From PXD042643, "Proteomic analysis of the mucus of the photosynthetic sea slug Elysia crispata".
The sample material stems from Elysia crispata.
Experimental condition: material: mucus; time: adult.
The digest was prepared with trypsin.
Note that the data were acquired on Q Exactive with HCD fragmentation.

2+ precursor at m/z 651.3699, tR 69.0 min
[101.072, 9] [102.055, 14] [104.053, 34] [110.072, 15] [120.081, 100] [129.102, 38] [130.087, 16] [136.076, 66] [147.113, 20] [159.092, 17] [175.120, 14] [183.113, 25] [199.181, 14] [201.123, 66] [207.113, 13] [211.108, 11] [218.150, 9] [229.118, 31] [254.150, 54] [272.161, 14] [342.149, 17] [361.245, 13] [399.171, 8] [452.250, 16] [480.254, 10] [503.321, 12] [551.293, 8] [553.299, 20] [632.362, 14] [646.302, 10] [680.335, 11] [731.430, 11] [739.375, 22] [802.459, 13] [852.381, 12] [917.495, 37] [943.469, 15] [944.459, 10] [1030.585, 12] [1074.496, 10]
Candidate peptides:
1. GTLIDAVEAATLK (firm, 99%)
Molecular formula: C57H100N14O20
Error: +1.1 ppm
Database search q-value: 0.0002
From protein: pyrroline-5-carboxylate reductase (RRG08_028066, A0AAE1A8I9)
Protein's organism: Elysia crispata
Observed mass: 1300.725 Da
Stretches of unproven order: G1-L3, D5-A6, T11-L12
Fragment annotation: 147.113 [y1+ +K]; 361.245 [y3+ +TL]; 503.321 [y5+ +AA]; 632.362 [y6+ +E]; 731.430 [y7+ +V]; 917.495 [y9+ +DA]; 1030.585 [y10+ +I]; 272.161 [b3+ +GTL]; 129.102 [y1-H2O+]; 130.087 [y1-NH3+]; 254.150 [b3-H2O+]; 553.299 [b6-H2O+]; 102.055 [imm. E]